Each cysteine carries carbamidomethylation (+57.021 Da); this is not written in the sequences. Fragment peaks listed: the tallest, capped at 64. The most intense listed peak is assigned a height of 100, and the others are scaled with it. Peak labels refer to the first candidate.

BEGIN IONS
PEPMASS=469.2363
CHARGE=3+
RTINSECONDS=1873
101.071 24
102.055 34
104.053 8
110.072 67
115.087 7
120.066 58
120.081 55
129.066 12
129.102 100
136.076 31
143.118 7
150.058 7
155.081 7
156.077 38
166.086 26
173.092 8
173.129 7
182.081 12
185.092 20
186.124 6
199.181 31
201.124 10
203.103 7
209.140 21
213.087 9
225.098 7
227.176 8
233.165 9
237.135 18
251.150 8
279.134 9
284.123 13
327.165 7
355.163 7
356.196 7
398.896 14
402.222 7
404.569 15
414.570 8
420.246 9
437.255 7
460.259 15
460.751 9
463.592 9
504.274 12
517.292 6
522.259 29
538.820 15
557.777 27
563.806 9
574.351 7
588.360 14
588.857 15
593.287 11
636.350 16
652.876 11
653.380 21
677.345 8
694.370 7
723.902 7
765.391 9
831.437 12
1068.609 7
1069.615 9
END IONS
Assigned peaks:
mz,ion
120.066,y(1)
227.176,b(2)
694.370,b(6)
831.437,b(7)
522.259,b(9)(2+)
557.777,b(10)(2+)
102.055,y(1)-18
203.103,y(2)-18
677.345,b(6)-17
199.181,a(2)
284.123,PDA internal
355.163,PDAA internal
101.071,immonium Q
104.053,immonium M
110.072,immonium H
Interpretation: LLQHMAHPDAATT (99%)
Modifications: none | Molecular formula: C60H96N18O19S | Calculated mass: 1404.6820 Da | Matched intensity: 33% | Cleavages seen: 6 of 12 | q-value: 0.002 | Protein match: Ankyrin-2 (ANK2, Q01484) | Organism: Homo sapiens | Residues whose order the peaks leave open: Q3-A6, P8-D9, A11-T12

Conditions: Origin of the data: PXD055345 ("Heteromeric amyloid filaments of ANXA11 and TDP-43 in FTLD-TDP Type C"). Material from Homo sapiens was analysed. The sample: material: prefrontal cortex, sarkosyl-insoluble filament extract; clinical group: FTLD-TDP type C; extract: sarkosyl-insoluble, chymotrypsin digest; fraction: 3. Proteolysis: chymotrypsin. Data were collected with HCD fragmentation on Q Exactive Plus.